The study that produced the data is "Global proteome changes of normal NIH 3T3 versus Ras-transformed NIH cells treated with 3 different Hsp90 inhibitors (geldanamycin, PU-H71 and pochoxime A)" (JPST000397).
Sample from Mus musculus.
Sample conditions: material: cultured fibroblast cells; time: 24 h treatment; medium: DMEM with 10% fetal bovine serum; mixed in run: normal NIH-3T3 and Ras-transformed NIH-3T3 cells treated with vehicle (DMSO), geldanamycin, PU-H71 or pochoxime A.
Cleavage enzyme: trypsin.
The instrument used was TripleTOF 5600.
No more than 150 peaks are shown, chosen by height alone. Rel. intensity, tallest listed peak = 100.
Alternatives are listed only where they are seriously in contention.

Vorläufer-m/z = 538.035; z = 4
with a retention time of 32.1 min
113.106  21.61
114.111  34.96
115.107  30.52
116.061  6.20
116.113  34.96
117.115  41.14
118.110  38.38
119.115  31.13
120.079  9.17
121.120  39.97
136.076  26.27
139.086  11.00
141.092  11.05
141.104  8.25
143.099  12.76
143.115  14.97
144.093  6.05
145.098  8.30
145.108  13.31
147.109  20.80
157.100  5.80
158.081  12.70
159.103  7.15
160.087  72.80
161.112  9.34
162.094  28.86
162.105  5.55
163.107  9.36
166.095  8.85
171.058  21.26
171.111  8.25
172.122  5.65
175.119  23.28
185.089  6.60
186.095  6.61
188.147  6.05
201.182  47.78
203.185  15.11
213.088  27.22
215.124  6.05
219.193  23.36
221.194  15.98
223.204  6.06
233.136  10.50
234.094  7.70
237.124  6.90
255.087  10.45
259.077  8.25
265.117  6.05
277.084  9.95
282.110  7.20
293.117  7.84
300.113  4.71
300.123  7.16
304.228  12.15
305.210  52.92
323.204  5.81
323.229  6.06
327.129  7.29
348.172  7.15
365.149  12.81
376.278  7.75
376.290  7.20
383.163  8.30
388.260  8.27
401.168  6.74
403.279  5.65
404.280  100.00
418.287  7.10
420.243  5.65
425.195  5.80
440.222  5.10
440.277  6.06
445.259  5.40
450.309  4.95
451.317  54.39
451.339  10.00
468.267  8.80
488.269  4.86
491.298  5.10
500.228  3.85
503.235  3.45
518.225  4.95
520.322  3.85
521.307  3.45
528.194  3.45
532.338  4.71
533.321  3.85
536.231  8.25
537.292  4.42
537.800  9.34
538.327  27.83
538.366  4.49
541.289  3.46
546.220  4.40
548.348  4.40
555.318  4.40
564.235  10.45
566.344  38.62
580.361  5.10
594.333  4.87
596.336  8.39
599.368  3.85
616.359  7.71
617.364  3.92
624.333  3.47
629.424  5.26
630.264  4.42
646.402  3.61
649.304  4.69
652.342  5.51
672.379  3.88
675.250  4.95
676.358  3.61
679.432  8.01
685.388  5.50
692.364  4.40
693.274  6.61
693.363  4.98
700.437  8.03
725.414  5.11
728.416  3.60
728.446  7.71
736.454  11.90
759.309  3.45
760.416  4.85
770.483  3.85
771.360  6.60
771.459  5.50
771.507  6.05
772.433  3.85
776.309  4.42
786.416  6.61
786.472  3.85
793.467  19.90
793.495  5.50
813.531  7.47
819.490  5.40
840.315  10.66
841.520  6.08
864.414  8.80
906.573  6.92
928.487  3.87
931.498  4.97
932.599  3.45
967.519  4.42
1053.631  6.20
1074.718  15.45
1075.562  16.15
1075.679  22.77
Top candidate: [iTRAQ8plex]-VPDSTYEM[Oxidation]IGGLDK[iTRAQ8plex]
Estimated probability: 0.99
Runners-up: n/a
Modifications: an iTRAQ 8-plex tag on the N-terminus, oxidation on M8 and an iTRAQ 8-plex tag on K14
Bond coverage: 8 of 13
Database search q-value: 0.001
Order not shown by the fragments: P2-D3, S4-Y6, E7-I9
Marked peaks:
  451.32 y1
  566.34 y2
  679.43 y3
  736.45 y4
  793.47 y5
  404.28 b1
  616.36 b3
  967.52 b6
  445.26 y6-NH3++
  864.41 y13-H2O++
  685.39 b4-H2O
  786.42 b5-H2O
  376.29 a1
  401.17 int(PDST)
  693.27 int(PDSTYE)
  136.08 Imm-Y
  305.21 tag ion
  113.11 reporter
  114.11 reporter
  115.11 reporter
  116.11 reporter
  117.12 reporter
  118.11 reporter
  119.12 reporter
  121.12 reporter
  617.36 b3 isotope